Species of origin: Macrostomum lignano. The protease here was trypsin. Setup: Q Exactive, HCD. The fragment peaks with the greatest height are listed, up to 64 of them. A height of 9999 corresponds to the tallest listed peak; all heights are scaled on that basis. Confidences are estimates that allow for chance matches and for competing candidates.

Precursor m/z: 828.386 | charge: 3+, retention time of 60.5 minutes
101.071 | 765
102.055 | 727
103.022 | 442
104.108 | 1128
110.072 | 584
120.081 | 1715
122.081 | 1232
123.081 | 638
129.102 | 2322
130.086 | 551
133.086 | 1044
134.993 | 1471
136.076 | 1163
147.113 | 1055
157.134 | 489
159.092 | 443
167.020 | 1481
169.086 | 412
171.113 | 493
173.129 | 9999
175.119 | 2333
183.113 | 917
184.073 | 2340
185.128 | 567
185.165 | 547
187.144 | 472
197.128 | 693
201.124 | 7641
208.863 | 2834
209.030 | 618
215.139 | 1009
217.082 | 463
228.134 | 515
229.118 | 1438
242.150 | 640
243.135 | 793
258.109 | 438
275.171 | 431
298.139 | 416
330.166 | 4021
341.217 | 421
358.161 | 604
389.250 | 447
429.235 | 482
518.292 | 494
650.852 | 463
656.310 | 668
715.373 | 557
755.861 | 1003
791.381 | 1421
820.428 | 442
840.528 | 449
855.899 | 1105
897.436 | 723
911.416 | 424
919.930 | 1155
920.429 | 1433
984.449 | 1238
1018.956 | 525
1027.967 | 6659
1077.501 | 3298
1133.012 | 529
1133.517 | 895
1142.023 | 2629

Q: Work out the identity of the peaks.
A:
imm(Q)	101.071
imm(E)	102.055
imm(Y)	136.076
a2+	173.129
y1+	175.119
b2-H2O+	183.113
int(TI-CO)	187.144
int(TI-H2O)	197.128
b2+	201.124
int(TI)	215.139
int(SE)	217.082
int(EV)	229.118
int(LE)	243.135
int(EQ)	258.109
b3+	330.166
y3+	389.250
b4+	429.235
y4+	518.292
y10++	656.310
y12++	755.861
y13++	791.381
y14++	855.899
y7+	897.436
y15-NH3++	911.416
y15++	919.930
y15++ 13C	920.429
y16++	984.449
y17-H2O++	1018.956
y17++	1027.967
y18++	1077.501
y19-H2O++	1133.012
y19-NH3++	1133.517
y19++	1142.023

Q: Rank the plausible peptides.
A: SLEVSEQEAAQREESYEETIR, 0.90

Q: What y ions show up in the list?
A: y1, y3, y4, y7, y10, y12, y13, y14, y15, y16, y17, y18 and y19.

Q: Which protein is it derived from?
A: Tropomyosin (A0A1I8H8N3), residues 334 to 354; it is shared, with other genes numbering 4.

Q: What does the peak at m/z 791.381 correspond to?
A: That's y13++ at m/z 791.381, in other words the last 13 residues (AAQREESYEETIR), charge 2+.